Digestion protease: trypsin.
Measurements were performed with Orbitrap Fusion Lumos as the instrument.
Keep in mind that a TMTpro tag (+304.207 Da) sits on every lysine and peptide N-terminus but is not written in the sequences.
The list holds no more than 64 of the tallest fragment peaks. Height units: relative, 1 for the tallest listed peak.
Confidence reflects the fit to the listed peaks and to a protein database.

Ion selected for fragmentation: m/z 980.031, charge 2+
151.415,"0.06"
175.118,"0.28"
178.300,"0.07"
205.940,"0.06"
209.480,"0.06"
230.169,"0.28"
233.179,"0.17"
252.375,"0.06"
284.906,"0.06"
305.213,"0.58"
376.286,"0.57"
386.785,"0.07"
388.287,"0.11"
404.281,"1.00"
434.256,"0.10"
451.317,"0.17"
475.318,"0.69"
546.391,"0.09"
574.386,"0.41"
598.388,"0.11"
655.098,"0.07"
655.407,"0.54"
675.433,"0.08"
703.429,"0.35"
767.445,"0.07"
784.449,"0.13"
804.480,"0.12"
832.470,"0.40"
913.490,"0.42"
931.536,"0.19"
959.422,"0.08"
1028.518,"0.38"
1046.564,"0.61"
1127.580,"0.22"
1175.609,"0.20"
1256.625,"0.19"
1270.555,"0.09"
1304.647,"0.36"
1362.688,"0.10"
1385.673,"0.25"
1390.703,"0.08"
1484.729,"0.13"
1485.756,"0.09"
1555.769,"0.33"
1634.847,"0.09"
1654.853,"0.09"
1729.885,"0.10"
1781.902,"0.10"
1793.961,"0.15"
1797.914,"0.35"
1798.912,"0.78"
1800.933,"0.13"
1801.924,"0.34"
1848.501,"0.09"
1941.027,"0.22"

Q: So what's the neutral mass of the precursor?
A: Subtract 1.00728 from the m/z and multiply the result by 2: 1958.047 Da.

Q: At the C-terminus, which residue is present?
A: It is phenylalanine (F).

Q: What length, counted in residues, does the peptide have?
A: The peptide has 12 residues.

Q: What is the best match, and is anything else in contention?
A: VAVEEVDEEGKF
Estimated confidence: 99%

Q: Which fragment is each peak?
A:
305.213  whole tag
376.286  a1+
404.281  b1+
475.318  b2+
546.391  a3+
574.386  b3+
598.388  y2+
655.407  y3+
675.433  a4+
703.429  b4+
784.449  y4+
804.480  a5+
832.470  b5+
913.490  y5+
931.536  b6+
1028.518  y6+
1046.564  b7+
1127.580  y7+
1175.609  b8+
1256.625  y8+
1304.647  b9+
1385.673  y9+
1484.729  y10+
1555.769  y11+
1793.961  b11+

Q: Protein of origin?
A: Prelamin-A/C (Lmna, P48678), residues 440 to 451.

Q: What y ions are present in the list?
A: y2, y3, y4, y5, y6, y7, y8, y9, y10 and y11.

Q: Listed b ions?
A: b1, b2, b3, b4, b5, b6, b7, b8, b9 and b11.